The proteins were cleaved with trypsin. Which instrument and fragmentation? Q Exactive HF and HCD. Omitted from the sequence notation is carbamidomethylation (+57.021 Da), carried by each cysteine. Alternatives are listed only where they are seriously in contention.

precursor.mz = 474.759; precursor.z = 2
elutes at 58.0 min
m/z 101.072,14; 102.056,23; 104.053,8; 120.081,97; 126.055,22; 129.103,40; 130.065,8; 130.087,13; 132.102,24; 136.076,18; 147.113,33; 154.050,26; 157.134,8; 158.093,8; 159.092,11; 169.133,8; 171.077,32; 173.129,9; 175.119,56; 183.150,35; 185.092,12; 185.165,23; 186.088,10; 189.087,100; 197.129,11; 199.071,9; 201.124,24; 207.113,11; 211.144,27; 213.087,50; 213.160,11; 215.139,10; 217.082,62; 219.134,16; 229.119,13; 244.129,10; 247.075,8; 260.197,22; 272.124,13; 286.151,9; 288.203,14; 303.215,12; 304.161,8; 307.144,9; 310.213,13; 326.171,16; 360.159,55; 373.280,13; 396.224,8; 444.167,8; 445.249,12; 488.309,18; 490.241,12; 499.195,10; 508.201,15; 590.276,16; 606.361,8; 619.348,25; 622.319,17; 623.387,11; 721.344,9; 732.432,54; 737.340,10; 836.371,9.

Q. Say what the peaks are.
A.
147.11 y1 +K
260.20 y2 +L
373.28 y3 +L
488.31 y4 +D
619.35 y5 +M
732.43 y6 +L
217.08 b2 +SE
129.10 y1-H2O
130.09 y1-NH3
199.07 b2-H2O
189.09 a2
360.16 int. LMD
102.06 immonium E
104.05 immonium M

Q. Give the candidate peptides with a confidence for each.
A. SELMDLLK - confident

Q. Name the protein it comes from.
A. CDK5 regulatory subunit-associated protein 3-like (LOC116293494, A0A6P8HP18, Actinia tenebrosa), residues 184 to 191.